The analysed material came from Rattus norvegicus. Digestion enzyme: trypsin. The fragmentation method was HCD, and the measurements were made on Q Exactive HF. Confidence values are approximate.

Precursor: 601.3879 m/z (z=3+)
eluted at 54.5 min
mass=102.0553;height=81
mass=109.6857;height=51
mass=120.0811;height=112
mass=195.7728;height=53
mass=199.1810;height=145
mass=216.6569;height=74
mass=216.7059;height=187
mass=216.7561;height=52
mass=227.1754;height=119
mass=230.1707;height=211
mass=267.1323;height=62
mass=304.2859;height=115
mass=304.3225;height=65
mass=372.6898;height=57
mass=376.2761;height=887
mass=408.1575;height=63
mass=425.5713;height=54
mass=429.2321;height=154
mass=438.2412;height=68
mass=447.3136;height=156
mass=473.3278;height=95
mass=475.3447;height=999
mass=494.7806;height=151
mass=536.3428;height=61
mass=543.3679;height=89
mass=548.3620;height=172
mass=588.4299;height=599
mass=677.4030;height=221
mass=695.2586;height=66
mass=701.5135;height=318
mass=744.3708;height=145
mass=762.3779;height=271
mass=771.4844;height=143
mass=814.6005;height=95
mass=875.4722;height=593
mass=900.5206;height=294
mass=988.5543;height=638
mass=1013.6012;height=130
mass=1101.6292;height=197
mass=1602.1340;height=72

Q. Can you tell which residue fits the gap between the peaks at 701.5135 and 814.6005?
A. A gap of 113.0870 fits leucine or isoleucine (L/I), residue mass 113.0841.

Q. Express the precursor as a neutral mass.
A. Take the m/z, subtract 1.00728, multiply what remains by 3, and you get 1801.142 Da.

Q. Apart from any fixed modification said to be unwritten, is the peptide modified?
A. The answer is yes: a TMT 6/10/11-plex tag on the N-terminus and a TMT 6/10/11-plex tag on K12.

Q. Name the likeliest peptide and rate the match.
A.
* [TMT6plex]-TQESSLLLLLVK[TMT6plex] (very high)

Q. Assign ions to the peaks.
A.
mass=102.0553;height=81 Imm-E
mass=109.6857;height=51 ?
mass=120.0811;height=112 ?
mass=195.7728;height=53 ?
mass=199.1810;height=145 LL-CO internal
mass=216.6569;height=74 ?
mass=216.7059;height=187 ?
mass=216.7561;height=52 ?
mass=227.1754;height=119 LL internal
mass=230.1707;height=211 intact tag
mass=267.1323;height=62 ?
mass=304.2859;height=115 ?
mass=304.3225;height=65 ?
mass=372.6898;height=57 ?
mass=376.2761;height=887 y1
mass=408.1575;height=63 ?
mass=425.5713;height=54 ?
mass=429.2321;height=154 ?
mass=438.2412;height=68 ?
mass=447.3136;height=156 ?
mass=473.3278;height=95 ?
mass=475.3447;height=999 y2
mass=494.7806;height=151 ?
mass=536.3428;height=61 ?
mass=543.3679;height=89 ?
mass=548.3620;height=172 ?
mass=588.4299;height=599 y3
mass=677.4030;height=221 ?
mass=695.2586;height=66 ?
mass=701.5135;height=318 y4
mass=744.3708;height=145 b5-H2O
mass=762.3779;height=271 b5
mass=771.4844;height=143 ?
mass=814.6005;height=95 y5
mass=875.4722;height=593 b6
mass=900.5206;height=294 ?
mass=988.5543;height=638 b7
mass=1013.6012;height=130 ?
mass=1101.6292;height=197 b8
mass=1602.1340;height=72 ?